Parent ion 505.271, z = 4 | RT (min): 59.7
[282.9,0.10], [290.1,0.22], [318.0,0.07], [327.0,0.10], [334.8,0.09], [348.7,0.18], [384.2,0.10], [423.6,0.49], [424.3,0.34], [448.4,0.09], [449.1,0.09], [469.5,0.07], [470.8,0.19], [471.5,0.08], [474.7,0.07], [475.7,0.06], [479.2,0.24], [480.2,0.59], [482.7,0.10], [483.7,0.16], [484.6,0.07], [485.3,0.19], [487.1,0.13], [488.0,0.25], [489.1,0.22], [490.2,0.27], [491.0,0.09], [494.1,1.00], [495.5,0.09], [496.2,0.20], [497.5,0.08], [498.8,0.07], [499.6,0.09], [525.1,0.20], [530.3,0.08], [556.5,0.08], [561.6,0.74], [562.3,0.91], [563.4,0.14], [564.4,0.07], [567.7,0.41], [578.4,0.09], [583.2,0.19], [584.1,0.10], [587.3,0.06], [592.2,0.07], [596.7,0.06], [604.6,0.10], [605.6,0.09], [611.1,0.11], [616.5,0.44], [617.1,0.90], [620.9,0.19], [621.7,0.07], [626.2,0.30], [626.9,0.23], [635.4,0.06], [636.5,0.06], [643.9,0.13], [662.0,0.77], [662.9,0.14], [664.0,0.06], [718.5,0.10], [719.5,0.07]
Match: [Carbamidomethyl]-LFQHIAEYLPSYARPR
Estimated confidence: tentative
Lower-ranked matches: LFQH[Carbamidomethyl]IAEYLPSYARPR [doubtful]
The fragments leave the site open.
Neutral mass: 2017.055 Da
Peak labels, assuming the first:
- 480.2: y8²⁺
- 562.3: y9²⁺ +Y
- 626.2: y10²⁺ +E
- 662.0: y11²⁺ +A
- 718.5: y12²⁺ +I
- 567.7: y14³⁺ +QH
- 318.0: b2 +[Carbamidomethyl]-LF
- 348.7: b5²⁺ +QHI
- 530.3: b8²⁺ +AEY
- 635.4: b10²⁺ +LP
- 290.1: a2
- 583.2: b4 or b14³⁺

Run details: Recorded for this sample: material: liver. Enzyme used for proteolysis: trypsin. Fragmentation mode: CID. Fragment tolerance: 0.5 m/z.